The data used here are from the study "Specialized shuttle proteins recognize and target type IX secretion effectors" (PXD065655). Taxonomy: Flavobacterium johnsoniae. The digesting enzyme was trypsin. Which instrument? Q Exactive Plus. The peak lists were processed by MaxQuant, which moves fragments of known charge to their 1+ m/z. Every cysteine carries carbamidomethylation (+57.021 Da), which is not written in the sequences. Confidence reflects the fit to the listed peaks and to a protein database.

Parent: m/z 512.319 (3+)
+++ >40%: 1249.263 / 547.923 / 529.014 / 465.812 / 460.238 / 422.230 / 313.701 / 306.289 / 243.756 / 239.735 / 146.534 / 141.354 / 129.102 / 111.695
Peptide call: KKPAGSHQLISKIK (confidence 60%)
Neutral mass: 1533.935 Da
Assigned peaks: b2++ (129.10)